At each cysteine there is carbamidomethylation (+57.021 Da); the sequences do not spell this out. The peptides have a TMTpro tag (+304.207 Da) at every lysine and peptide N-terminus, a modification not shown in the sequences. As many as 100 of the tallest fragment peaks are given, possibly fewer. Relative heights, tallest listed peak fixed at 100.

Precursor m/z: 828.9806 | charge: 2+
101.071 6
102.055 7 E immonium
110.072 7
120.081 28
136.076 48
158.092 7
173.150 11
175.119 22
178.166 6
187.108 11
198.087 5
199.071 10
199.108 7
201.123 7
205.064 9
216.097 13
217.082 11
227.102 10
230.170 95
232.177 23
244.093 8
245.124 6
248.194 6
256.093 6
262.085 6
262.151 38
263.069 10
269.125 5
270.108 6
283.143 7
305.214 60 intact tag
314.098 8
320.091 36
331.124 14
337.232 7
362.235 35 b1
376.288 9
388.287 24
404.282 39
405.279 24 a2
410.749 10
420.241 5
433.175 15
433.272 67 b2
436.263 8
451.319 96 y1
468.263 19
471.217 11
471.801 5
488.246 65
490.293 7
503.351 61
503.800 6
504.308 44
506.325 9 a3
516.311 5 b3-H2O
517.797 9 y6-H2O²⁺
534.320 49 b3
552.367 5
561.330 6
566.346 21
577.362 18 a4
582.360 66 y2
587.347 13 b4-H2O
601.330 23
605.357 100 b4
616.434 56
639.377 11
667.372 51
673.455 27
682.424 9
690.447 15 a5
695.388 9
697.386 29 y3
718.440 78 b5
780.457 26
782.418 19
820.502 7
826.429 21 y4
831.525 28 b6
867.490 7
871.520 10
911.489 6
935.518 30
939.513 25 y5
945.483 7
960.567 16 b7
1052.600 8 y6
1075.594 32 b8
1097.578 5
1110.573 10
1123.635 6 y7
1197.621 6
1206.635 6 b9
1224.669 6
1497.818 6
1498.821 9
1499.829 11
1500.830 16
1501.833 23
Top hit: GATAILEDMK
Match probability: 99%
Mods: only the fixed ones
Elemental formula: C60[13C]14H127N13[15N]4O22S
Matched intensity: 40%
Bond coverage: 9 of 9
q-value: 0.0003
Order not shown by the fragments: none

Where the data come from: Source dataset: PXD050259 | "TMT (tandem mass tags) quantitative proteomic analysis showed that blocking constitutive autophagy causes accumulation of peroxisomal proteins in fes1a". Biological source: Arabidopsis thaliana. Sample conditions: material: seedlings; medium: MS solid medium. Enzyme used for proteolysis: trypsin. Acquisition details: instrument Q Exactive HF, fragmentation HCD.